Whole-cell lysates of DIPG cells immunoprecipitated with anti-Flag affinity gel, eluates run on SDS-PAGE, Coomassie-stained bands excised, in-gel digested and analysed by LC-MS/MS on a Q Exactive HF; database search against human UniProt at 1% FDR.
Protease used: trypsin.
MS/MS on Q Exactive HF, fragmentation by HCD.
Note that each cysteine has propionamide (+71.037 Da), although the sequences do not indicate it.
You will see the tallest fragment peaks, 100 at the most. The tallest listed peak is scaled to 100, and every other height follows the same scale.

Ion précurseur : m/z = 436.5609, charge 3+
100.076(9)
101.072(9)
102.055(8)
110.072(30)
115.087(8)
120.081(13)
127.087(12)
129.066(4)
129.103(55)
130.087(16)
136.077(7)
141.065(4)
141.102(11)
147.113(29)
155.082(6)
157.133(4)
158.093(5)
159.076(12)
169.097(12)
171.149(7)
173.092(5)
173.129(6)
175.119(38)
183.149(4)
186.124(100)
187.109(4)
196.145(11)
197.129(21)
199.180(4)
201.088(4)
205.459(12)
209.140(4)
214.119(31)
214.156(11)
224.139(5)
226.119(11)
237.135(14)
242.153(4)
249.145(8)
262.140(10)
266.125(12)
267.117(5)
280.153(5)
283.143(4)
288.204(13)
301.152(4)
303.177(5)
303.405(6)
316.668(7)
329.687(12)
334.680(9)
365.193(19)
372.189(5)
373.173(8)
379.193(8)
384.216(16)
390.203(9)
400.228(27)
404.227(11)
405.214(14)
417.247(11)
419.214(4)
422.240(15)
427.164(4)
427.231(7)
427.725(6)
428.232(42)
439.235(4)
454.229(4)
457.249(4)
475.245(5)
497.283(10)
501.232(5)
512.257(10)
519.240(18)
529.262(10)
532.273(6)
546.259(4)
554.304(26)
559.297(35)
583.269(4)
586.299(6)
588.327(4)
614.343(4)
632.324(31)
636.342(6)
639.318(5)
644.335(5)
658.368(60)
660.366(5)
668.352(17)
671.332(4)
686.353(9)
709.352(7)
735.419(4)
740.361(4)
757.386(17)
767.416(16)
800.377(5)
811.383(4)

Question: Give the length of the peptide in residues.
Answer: Number of residues: 13.

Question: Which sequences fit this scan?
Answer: GKDVEPQGPPAGR [near certain, 99%]

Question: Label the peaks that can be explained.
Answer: 186.124 is b2, 175.119 is y1, 400.228 is y4, 554.304 is y6, 169.097 is b2-NH3, 226.119 is PAG internal, 497.283 is y5, 529.262 is b5, 101.072 is imm. Q, 102.055 is imm. E, 249.145 is y5^2, 303.177 is y3, 158.093 is y1-NH3, 454.229 is VEPQ internal, 301.152 is b3, 283.143 is b3-H2O

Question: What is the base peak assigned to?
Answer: The ion b2 accounts for m/z 186.124: the first 2 residues (GK), charge 1+.

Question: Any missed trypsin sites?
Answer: Yes: after K2 (1 in all).

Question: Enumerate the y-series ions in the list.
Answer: y1, y3, y4, y5 and y6.